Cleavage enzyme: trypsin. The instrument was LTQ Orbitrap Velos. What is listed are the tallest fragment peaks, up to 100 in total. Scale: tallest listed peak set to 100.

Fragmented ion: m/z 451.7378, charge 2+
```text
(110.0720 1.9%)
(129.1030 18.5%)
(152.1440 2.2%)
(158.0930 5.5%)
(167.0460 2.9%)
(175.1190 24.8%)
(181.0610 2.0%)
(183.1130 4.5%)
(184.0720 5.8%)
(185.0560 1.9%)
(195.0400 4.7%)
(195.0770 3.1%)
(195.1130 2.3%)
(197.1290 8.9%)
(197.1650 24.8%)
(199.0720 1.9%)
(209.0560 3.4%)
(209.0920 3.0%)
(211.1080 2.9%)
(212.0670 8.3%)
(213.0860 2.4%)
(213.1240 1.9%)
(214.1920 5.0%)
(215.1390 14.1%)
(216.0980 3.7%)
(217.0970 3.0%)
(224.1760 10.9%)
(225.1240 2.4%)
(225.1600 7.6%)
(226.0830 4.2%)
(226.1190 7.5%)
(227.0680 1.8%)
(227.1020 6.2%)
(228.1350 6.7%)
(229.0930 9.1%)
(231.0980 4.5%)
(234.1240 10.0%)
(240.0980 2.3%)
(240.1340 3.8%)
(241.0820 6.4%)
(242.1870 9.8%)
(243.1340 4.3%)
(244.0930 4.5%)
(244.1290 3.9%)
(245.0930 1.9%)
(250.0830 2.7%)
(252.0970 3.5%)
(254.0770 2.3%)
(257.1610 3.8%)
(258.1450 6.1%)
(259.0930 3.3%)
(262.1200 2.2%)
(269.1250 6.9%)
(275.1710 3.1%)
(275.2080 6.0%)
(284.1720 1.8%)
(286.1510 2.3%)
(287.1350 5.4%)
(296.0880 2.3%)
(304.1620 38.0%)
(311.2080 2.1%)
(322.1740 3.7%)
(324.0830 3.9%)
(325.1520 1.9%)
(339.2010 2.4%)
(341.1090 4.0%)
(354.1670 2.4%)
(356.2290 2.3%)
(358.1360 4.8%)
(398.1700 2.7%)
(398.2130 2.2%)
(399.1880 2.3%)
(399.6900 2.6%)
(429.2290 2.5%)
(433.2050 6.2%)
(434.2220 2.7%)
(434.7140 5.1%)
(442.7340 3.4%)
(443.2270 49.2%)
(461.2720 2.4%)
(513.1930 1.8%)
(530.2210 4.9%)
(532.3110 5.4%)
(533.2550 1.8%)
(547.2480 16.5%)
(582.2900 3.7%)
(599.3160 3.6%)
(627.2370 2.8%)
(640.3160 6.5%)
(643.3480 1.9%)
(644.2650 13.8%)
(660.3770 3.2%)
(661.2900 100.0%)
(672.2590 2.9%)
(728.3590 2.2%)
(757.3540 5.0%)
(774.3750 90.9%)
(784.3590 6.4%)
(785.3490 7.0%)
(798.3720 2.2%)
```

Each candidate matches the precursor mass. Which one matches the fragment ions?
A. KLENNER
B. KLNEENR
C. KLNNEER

Answer: C

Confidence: firm
Assignments:
* 661.29 = y5
* 774.38 = y6
* 443.23 = precursor-NH3²⁺
* 304.16 = y2
* 175.12 = y1
* 547.25 = y4
* 644.27 = y5-NH3
* 224.18 = b2-H2O
* 242.19 = b2
* 229.09 = internal-NN
* 225.16 = b2-NH3
* 228.14 = internal-LN
* 241.08 = internal-EE-H2O
* 433.21 = y3
* 158.09 = y1-NH3
* 287.14 = y2-NH3
* 757.35 = y6-NH3
* 214.19 = a2
* 530.22 = y4-NH3
* 358.14 = internal-NNE
* 231.10 = internal-EE-CO
* 244.09 = internal-NE
* 226.08 = internal-NE-H2O
* 216.10 = internal-NE-CO
* 582.29 = b5-NH3
* 599.32 = b5
* 442.73 = precursor-H2O²⁺
* 259.09 = internal-EE
* 339.20 = b3-NH3
* 356.23 = b3
* 286.15 = y2-H2O
* 728.36 = b6